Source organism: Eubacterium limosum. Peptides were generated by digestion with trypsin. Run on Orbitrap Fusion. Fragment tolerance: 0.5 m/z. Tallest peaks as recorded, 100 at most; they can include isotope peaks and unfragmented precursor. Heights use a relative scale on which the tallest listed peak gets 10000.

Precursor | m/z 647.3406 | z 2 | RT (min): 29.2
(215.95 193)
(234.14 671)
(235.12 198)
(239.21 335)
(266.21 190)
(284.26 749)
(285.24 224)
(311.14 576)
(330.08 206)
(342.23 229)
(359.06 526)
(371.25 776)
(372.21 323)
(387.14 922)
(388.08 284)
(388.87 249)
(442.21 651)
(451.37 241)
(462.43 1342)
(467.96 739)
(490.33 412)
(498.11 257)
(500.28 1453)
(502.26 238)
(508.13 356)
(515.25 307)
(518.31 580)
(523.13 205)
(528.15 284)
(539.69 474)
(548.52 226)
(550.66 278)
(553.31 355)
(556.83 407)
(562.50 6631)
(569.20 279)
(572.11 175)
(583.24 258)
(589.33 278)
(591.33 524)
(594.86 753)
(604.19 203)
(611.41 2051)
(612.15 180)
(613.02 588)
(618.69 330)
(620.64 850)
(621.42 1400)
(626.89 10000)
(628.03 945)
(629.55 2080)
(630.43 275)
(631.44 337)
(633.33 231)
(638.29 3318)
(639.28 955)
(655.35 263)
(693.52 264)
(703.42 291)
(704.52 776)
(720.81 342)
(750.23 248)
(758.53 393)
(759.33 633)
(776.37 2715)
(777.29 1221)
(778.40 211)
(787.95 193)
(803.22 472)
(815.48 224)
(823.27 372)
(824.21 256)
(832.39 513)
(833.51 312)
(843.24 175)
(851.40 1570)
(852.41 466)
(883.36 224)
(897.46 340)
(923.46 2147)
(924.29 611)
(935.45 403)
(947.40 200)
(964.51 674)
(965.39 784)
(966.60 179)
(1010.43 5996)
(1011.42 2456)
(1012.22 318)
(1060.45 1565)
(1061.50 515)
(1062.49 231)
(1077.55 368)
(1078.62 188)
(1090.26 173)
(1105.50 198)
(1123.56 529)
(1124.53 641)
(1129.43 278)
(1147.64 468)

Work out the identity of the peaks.
234.14 is y2+ +SK; 591.33 is y5+ +EDI; 776.37 is y7+ +QG; 923.46 is y8+ +F; 1010.43 is y9+ +S; 1123.56 is y10+ +I; 562.50 is y10++; 284.26 is b3+ +GII; 371.25 is b4+ +S; 518.31 is b5+ +F; 703.42 is b7+ +QG; 832.39 is b8+ +E; 947.40 is b9+ +D; 1060.45 is b10+ +I; 1147.64 is b11+ +S; 759.33 is y7-NH3+; 266.21 is b3-H2O+; 500.28 is b5-H2O+; 815.48 is b8-NH3+; 490.33 is a5+; 462.43 is y8++ or y4+; 638.29 is precursor-H2O++; 777.29 is y7+ isotope; 833.51 is b8+ isotope; 924.29 is y8+ isotope; 1011.42 is y9+ isotope; 1061.50 is b10+ isotope

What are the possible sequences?
#1 GIISFQGEDISK: firm, 99%

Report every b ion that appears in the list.
b3, b4, b5, b7, b8, b9, b10 and b11.

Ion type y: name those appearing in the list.
y2, y5, y7, y8, y9 and y10.

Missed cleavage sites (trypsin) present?
None present.

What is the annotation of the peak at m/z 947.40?
The peak at m/z 947.40 is assigned to b9+, which represents the first 9 residues (GIISFQGED), charge 1+.